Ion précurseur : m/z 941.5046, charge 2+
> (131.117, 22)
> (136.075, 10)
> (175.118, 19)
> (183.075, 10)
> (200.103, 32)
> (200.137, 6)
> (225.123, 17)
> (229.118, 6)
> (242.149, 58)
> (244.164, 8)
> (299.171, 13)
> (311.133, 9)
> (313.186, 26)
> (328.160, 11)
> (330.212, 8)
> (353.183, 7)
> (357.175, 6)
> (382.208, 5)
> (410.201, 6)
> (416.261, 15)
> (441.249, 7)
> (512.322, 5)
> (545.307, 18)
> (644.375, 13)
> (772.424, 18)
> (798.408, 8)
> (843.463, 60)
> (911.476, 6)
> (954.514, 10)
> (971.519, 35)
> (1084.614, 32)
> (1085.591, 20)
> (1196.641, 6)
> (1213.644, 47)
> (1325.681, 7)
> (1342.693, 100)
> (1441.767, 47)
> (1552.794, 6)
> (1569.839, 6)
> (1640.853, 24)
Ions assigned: 1342.693 [y11]; 843.463 [y7]; 242.149 [b2]; 1213.644 [y10]; 1441.767 [y12]; 971.519 [y8]; 1084.614 [y9]; 200.103 [int QA]; 313.186 [b3]; 1640.853 [y14]; 175.118 [y1]; 772.424 [y6]; 545.307 [y4]; 225.123 [b2-NH3]; 416.261 [y3]; 644.375 [y5]; 299.171 [int AQV]; 328.160 [int QAQ]; 954.514 [y8-NH3]; 798.408 [b7]; 441.249 [b4]; 1325.681 [y11-NH3]; 1569.839 [y13]; 1552.794 [y13-NH3]; 1196.641 [y10-NH3]; 229.118 [int VE]; 911.476 [b8]; 357.175 [int QVE]
Top hit: LQAQVEELQAQVEQLR (secure, 99%)
Theoretical neutral mass: 1880.9956 Da
Matched intensity: 85%
Backbone bonds with an ion: 13 of 15
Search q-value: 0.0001
Neutral mass: 1880.995 Da

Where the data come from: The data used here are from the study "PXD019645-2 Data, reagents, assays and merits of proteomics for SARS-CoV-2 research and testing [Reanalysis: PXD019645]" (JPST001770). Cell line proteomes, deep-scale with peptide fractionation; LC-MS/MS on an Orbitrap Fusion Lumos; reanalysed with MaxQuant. Protein digestion was performed with trypsin. Which instrument? Orbitrap Fusion Lumos.